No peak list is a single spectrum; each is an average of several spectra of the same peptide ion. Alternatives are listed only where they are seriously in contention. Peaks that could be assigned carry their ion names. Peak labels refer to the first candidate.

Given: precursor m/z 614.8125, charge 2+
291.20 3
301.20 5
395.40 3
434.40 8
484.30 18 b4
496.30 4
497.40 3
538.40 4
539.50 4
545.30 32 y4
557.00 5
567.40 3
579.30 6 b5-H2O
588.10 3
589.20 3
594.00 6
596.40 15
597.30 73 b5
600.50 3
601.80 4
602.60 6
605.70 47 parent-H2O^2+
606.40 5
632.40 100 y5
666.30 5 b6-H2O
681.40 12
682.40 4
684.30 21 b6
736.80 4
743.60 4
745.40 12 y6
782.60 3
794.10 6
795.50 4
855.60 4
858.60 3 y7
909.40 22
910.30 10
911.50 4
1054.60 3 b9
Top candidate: Q[Gln->pyro-Glu]C[Carbamidomethyl]VLLSPC[Carbamidomethyl]LR [near certain]
PTMs: cyclisation to pyroglutamate on Q1, carbamidomethylation on C2 and carbamidomethylation on C8 | Chemical formula: C52H89N15O15S2 | Calculated monoisotopic mass: 1227.6104 Da | Intensity explained: 66% | Backbone bonds with an ion: 5 of 9 | Species: Schizosaccharomyces pombe

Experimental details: The origin of the sample is Schizosaccharomyces pombe. Fragmentation was carried out by CID. Expect fragment mass errors of up to 0.5 m/z.